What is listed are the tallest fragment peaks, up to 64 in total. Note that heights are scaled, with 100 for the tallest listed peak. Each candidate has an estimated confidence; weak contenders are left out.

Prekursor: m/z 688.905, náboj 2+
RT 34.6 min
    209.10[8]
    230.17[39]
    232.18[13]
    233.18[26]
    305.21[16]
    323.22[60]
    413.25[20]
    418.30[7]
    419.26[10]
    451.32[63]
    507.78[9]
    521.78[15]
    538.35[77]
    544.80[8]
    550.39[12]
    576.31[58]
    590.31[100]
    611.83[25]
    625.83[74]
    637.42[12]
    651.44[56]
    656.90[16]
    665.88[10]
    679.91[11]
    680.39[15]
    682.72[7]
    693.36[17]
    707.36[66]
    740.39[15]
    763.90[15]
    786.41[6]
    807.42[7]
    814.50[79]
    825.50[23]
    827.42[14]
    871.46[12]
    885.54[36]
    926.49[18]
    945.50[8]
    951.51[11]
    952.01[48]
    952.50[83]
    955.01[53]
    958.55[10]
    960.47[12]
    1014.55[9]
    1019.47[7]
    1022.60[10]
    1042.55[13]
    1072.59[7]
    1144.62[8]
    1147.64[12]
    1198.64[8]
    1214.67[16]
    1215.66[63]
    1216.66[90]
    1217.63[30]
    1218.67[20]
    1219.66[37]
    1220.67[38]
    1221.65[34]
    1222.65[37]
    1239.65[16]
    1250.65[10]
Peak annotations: nothing assigned
Proposed peptide: no peptide assigned

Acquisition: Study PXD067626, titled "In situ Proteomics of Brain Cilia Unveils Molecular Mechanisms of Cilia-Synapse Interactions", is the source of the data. Organism of origin: Mus musculus. Experimental condition: extract: streptavidin-enriched biotinylated proteins; fraction: fraction 9. Peptides were generated by digestion with trypsin. MS/MS fragmentation: HCD.